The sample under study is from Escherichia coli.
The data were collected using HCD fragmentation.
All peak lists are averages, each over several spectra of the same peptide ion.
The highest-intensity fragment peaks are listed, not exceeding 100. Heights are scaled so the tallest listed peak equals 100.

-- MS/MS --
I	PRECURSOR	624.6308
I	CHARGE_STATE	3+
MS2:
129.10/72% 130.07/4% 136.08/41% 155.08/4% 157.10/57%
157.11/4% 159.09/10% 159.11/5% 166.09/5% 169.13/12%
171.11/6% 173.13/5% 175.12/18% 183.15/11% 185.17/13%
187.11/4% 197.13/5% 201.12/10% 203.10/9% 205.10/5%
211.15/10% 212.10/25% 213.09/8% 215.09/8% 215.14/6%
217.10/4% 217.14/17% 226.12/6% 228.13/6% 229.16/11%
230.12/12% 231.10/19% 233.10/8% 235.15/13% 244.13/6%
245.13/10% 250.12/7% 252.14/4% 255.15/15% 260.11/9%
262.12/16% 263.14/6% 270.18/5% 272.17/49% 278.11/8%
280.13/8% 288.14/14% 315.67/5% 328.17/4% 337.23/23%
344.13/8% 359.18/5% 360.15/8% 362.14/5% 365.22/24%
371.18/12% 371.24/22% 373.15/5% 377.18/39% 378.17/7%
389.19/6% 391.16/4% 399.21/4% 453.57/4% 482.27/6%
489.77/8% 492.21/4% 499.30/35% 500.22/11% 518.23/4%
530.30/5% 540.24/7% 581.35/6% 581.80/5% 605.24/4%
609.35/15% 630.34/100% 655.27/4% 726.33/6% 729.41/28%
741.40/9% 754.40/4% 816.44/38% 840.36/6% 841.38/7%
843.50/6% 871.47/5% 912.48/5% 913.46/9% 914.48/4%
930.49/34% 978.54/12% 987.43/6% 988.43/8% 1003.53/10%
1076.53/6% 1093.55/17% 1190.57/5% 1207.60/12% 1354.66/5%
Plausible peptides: {"[+43.0058]-LMTEFNYNSVMQVPR": "secure"}
PTMs: carbamylation on the N-terminus
Theoretical neutral mass: 1870.8706 Da
Matched intensity: 65%
Backbone bonds with an ion: 14 of 14
Peak labels:
175.12,y1
272.17,y2
371.24,y3
499.30,y4
630.34,y5
315.67,y5++
729.41,y6
816.44,y7
930.49,y8
1093.55,y9
1207.60,y10
1354.66,y11
157.10,b1
288.14,b2
389.19,b3
518.23,b4
157.11,y1-H2O
255.15,y2-NH3
482.27,y4-NH3
912.48,y8-H2O
913.46,y8-NH3
1076.53,y9-NH3
1190.57,y10-NH3
371.18,b3-H2O
500.22,b4-H2O
129.10,a1
159.11,internal SV-CO
169.13,internal VP-CO
187.11,internal SV
197.13,internal VP
203.10,internal TE-CO
205.10,internal MT-CO
213.09,internal TE-H2O
215.09,internal MT-H2O
228.13,internal QV
231.10,internal TE
233.10,internal MT
250.12,internal NY-CO
260.11,internal MQ
262.12,internal FN
278.11,internal NY
344.13,internal MTE-H2O
359.18,internal VMQ
360.15,internal TEF-H2O
362.14,internal MTE
373.15,internal EFN-H2O
378.17,internal TEF
391.16,internal EFN
492.21,internal TEFN
136.08,imm Y
914.48,y8-NH3 M+1